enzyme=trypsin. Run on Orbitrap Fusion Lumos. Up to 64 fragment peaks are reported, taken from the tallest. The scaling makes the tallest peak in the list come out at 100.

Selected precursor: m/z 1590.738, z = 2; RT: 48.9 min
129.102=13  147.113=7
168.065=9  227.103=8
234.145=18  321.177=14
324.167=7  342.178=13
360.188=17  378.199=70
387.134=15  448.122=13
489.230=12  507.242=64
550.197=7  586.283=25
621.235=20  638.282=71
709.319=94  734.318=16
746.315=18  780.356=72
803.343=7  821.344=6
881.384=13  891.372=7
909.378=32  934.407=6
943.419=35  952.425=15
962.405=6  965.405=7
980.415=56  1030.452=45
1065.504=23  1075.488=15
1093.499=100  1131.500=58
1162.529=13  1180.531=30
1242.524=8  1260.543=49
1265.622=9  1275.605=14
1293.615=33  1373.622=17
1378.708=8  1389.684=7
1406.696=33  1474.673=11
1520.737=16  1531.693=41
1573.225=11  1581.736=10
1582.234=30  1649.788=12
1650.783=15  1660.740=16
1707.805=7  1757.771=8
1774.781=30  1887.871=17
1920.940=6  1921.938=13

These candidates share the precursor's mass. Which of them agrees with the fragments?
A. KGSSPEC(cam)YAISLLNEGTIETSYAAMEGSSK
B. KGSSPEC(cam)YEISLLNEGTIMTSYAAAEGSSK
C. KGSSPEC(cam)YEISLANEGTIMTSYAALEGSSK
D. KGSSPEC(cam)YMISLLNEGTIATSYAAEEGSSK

A: KGSSPEC(cam)YAISLLNEGTIETSYAAMEGSSK. Match counts for b and y ions: 30 for A, 10 for B, 9 for C and 9 for D.

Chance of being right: 99%
Fragment assignments: 147.113 -> y1 | 234.145 -> y2 | 321.177 -> y3 | 378.199 -> y4 | 507.242 -> y5 | 638.282 -> y6 | 709.319 -> y7 | 780.356 -> y8 | 943.419 -> y9 | 1030.452 -> y10 | 1131.500 -> y11 | 1260.543 -> y12 | 1373.622 -> y13 | 1474.673 -> y14 | 1531.693 -> y15 | 1660.740 -> y16 | 1774.781 -> y17 | 1887.871 -> y18 | 360.188 -> b4 | 586.283 -> b6 | 746.315 -> b7 | 909.378 -> b8 | 980.415 -> b9 | 1093.499 -> b10 | 1180.531 -> b11 | 1293.615 -> b12 | 1406.696 -> b13 | 1520.737 -> b14 | 1649.788 -> b15 | 1920.940 -> b18 | 129.102 -> y1-18 | 489.230 -> y5-18 | 1242.524 -> y12-18 | 342.178 -> b4-18 | 891.372 -> b8-18 | 962.405 -> b9-18 | 1075.488 -> b10-18 | 1162.529 -> b11-18 | 1275.605 -> b12-18 | 1389.684 -> b13-17 | 881.384 -> a8 | 952.425 -> a9 | 1065.504 -> a10 | 1265.622 -> a12 | 1378.708 -> a13 | 1581.736 -> p-18^2+ | 1582.234 -> p-17^2+ | 227.103 -> internal PE | 387.134 -> internal PEC(cam) | 550.197 -> internal PEC(cam)Y | 621.235 -> internal PEC(cam)YA | 734.318 -> internal PEC(cam)YAI | 1650.783 -> b15 iso1 | 1921.938 -> b18 iso1